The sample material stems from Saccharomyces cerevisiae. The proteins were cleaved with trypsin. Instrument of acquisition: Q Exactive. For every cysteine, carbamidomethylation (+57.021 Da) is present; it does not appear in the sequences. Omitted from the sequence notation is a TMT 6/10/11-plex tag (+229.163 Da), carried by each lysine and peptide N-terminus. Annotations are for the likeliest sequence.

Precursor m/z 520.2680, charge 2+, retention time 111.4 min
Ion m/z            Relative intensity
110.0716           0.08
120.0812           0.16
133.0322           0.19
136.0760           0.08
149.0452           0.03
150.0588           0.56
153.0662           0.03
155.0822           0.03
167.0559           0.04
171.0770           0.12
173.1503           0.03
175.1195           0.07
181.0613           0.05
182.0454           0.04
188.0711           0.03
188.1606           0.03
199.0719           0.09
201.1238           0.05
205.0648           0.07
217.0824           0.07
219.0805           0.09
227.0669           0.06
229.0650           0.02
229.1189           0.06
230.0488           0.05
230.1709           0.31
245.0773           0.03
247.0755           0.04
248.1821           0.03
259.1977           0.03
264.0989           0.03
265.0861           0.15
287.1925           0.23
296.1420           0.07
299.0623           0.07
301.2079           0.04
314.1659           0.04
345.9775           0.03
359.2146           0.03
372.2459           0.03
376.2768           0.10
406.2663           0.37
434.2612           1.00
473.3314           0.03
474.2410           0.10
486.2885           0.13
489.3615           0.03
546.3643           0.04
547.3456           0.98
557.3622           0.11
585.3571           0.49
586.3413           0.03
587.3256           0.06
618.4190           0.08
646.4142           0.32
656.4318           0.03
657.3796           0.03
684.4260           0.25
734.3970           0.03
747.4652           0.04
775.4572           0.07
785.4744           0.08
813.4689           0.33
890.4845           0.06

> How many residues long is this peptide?
It has 7 residues.

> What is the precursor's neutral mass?
Computed: 1038.521 Da. Method: (m/z − 1.00728) × 2.

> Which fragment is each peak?
- y1 +M, 150.06
- y2 +D, 265.09
- b1 +G, 287.19
- b2 +F, 434.26
- b3 +I, 547.35
- b4 +V, 646.41
- b5 +E, 775.46
- b6 +D, 890.48
- y2-18, 247.08
- a1, 259.20
- a2, 406.27
- a4, 618.42
- a5, 747.47
- int(VE-28), 201.12
- int(ED-28), 217.08
- int(ED-18), 227.07
- int(VE), 229.12
- int(ED), 245.08
- F immonium, 120.08
- tag ion, 230.17

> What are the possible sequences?
GFIVEDM
ID confidence: secure